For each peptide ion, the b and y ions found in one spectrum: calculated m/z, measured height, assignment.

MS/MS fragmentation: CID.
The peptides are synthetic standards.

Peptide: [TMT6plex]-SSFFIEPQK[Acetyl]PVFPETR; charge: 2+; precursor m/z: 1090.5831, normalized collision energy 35
317.202 2 b1
404.234 14 b2
502.262 21 y4
508.282 1 y8++
551.303 20 b3
572.311 2 y9++
649.330 10 y5
668.361 2 b9++
698.371 44 b4
811.455 41 b5
845.452 49 y7
940.498 100 b6
1003.527 1 b15++
1015.557 6 y8
1037.551 3 b7
1165.609 7 b8
1240.668 100 y10
1335.715 20 b9
1369.711 9 y11
1482.795 11 y12
1531.836 4 b11
1629.864 6 y13
1678.904 6 b12
1863.964 1 y15

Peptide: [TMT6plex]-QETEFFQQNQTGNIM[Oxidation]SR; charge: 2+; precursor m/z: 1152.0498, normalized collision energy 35
487.271 33 b2
717.362 100 b4
864.430 67 b5
1011.498 100 b6
1036.484 33 y9
1139.557 67 b7
1267.616 67 b8
1292.601 33 y11
1381.659 33 b9
1439.670 33 y12
1509.717 67 b10
1586.738 67 y13
1610.765 33 b11

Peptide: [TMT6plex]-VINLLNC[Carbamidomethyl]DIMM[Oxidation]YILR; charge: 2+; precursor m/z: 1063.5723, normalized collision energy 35
329.239 27 b1
401.287 4 y3
442.323 36 b2
556.366 66 b3
564.350 15 y4
615.788 3 y9++
669.450 58 b4
672.809 27 y10++
711.386 7 y5
729.351 19 y11++
782.534 67 b5
785.893 3 y12++
842.426 24 y6
896.577 30 b6
899.457 12 y14++
955.510 61 y7
1056.607 1 b7
1070.537 1 y8
1171.634 100 b8
1230.568 15 y9
1284.718 24 b9
1344.611 43 y10
1415.759 16 b10
1457.695 37 y11
1562.794 6 b11
1570.779 12 y12
1684.822 13 y13
1725.858 4 b12
1797.906 13 y14
1838.942 4 b13
1952.026 9 b14

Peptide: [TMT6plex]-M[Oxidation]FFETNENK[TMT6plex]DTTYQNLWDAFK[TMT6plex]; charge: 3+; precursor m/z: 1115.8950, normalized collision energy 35
376.276 25 y1
523.344 17 y2
594.381 100 y3
709.408 33 y4
800.385 8 b4
865.927 33 b10++
895.488 50 y5
916.451 8 b11++
966.974 8 b12++
1008.572 25 y6
1048.506 8 b13++
1101.583 17 y14++
1122.615 17 y7
1169.557 25 b15++
1223.126 17 y16++
1226.099 17 b16++
1250.673 17 y8
1273.650 42 y17++
1319.138 17 b17++
1376.652 83 b18++
1411.706 25 y19++
1413.736 17 y9
1485.240 33 y20++
1514.784 8 y10
1615.819 33 b9
1730.846 8 b10